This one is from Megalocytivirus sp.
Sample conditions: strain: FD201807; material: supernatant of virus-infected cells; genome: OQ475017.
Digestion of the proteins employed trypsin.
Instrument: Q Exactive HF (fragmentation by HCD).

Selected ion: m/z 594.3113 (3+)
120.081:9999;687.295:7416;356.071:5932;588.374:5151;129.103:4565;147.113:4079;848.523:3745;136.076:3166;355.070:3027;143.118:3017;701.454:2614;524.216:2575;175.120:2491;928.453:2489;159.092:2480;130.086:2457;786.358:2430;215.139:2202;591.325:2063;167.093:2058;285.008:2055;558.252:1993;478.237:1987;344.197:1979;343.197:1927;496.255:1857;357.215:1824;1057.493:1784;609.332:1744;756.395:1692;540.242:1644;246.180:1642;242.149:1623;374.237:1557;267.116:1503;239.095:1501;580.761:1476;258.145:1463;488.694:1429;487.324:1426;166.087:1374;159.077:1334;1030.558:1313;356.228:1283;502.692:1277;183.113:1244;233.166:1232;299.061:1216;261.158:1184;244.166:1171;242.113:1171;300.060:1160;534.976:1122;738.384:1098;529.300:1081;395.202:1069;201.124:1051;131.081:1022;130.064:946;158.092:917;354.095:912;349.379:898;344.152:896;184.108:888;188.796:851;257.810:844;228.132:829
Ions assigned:
120.081  imm. F
129.103  y1-H2O
130.086  y1-NH3
147.113  y1
242.113  b2
244.166  y4++
246.180  y2
343.197  internal TIQ
356.228  y3-H2O
357.215  y3-NH3
374.237  y3
487.324  y4
540.242  b5-H2O
558.252  b5
588.374  y5
687.295  b6
701.454  y6
786.358  b7
848.523  y7
Shortlist:
  (cam)-SPTSQEVM(ox)FLTIQVK [70%]
Precursor neutral mass: 1779.912 Da